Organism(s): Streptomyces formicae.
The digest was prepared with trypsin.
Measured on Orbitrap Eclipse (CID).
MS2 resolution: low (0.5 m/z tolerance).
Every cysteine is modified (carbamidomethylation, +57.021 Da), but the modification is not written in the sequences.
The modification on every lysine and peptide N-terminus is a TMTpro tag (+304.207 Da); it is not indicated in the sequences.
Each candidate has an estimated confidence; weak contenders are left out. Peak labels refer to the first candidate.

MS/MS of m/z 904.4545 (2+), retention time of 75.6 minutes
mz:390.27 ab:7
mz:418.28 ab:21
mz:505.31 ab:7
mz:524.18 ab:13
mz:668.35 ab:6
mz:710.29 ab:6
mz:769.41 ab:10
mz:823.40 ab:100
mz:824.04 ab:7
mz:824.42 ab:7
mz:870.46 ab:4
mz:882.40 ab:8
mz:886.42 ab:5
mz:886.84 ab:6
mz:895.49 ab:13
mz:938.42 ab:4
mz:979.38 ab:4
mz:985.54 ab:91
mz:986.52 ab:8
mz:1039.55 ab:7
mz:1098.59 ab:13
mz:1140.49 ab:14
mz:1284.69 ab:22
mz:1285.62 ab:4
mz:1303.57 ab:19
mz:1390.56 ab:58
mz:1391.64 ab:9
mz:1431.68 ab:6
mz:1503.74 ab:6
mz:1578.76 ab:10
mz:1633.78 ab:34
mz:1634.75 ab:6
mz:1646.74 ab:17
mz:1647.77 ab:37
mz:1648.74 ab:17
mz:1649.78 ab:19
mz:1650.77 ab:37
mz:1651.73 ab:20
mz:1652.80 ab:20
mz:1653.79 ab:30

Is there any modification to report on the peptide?
The answer is no.

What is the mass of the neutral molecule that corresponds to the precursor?
1806.894 Da, calculated as (m/z − 1.00728) × 2.

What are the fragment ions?
524.18: y4, 710.29: y6, 823.40: y7, 938.42: y8, 1039.55: y9, 1140.49: y10, 1303.57: y11, 1390.56: y12, 418.28: b1, 505.31: b2, 668.35: b3, 769.41: b4, 870.46: b5, 985.54: b6, 1098.59: b7, 1284.69: b9, 1431.68: b10, 1633.78: b12, 390.27: a1, 895.49: p-H2O++, 986.52: b6 13C, 1391.64: y12 13C, 1634.75: b12 13C

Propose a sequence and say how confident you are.
LSYTTDLGEFSDR
Posterior probability: 0.99
Competing matches: none found

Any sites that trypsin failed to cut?
There are none.

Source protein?
3-hydroxybutyryl-CoA dehydrogenase, 3-hydroxyacyl-CoA dehydrogenase (KY5_1386, A0A291Q4K8), residues 72 to 84.

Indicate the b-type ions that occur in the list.
b1, b2, b3, b4, b5, b6, b7, b9, b10 and b12.

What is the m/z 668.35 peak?
m/z 668.35 = b3; the first 3 residues (LSY), charge 1+.